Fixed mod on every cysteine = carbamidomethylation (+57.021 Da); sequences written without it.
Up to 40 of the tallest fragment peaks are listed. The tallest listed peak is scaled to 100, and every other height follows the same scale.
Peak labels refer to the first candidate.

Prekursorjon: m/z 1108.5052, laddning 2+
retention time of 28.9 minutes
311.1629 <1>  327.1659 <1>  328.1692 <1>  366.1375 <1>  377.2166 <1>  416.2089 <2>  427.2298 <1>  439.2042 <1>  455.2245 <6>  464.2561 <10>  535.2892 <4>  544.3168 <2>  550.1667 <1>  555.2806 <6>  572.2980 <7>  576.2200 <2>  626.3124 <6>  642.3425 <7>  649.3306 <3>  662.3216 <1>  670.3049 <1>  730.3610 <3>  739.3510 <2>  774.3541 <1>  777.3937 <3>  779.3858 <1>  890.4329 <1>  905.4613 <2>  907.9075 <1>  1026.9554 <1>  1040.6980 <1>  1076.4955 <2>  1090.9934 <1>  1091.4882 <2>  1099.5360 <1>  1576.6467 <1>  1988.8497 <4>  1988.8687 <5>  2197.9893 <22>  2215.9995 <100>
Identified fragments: 377.22: y3, 464.26: y4, 535.29: y5, 649.33: y6, 777.39: y7, 905.46: y8, 670.30: y12++, 907.91: y17++, 1988.87: y19, 572.30: b6, 730.36: b8, 455.22: b5-H2O, 555.28: b6-NH3, 626.31: b7-NH3, 1076.50: prec-CH4SO++, 2216.00: prec
Leading candidate: QVSSAVASM(+15.99)DSMTQQNASMVK, probability 0.70; else QVSSAVASMDSM(+15.99)TQQNASMVK, probability 0.25
The doubt is over which residue is modified.
Protein match: Methyl-accepting chemotaxis protein (CCNA_03247, A0A0H3CEE6) | Residues: 545-565 | Protein's organism: Caulobacter vibrioides | Observed mass: 2214.996 Da

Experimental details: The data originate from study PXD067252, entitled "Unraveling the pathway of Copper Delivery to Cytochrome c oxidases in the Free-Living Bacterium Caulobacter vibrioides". This one is from Caulobacter vibrioides NA1000. Sample conditions: strain: NA1000; material: whole cells. Digestion: trypsin. Acquisition was done on timsTOF Pro.